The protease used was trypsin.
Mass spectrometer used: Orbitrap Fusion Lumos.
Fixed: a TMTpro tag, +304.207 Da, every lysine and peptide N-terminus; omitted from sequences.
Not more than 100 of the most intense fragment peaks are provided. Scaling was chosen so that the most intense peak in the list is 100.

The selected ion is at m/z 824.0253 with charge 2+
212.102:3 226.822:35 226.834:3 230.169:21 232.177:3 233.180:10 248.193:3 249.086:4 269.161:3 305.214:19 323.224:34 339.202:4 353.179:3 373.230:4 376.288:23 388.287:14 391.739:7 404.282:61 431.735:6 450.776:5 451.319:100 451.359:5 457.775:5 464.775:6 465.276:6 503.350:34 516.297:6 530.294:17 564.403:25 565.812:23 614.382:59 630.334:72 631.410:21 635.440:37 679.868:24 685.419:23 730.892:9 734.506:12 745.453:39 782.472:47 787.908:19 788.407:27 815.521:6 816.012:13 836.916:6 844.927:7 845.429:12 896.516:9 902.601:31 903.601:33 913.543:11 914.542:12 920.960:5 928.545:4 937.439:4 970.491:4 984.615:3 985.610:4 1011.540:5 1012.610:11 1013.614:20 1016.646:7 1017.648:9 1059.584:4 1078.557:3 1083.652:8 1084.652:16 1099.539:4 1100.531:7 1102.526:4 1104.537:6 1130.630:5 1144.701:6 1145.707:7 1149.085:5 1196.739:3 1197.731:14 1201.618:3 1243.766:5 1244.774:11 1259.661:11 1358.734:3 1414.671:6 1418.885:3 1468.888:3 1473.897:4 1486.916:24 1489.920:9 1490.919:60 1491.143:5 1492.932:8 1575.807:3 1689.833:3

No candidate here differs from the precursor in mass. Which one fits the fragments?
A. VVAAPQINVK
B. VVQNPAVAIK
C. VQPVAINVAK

B. Matched b and y ions: 6 for A, 16 for B and 4 for C.

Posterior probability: 0.99
Peaks accounted for: 451.319 [y1], 564.403 [y2], 635.440 [y3], 734.506 [y4], 902.601 [y6], 1016.646 [y7], 1144.701 [y8], 1243.766 [y9], 404.282 [b1], 503.350 [b2], 631.410 [b3], 745.453 [b4], 913.543 [b6], 1012.610 [b7], 1083.652 [b8], 1196.739 [b9], 614.382 [b3-NH3], 896.516 [b6-NH3], 376.288 [a1], 984.615 [a7], 815.521 [precursor-NH3(2+)], 339.202 [int PAVA], 305.214 [whole tag], 903.601 [y6 iso1], 914.542 [b6 iso1], 985.610 [a7 iso1], 1017.648 [y7 iso1], 1145.707 [y8 iso1]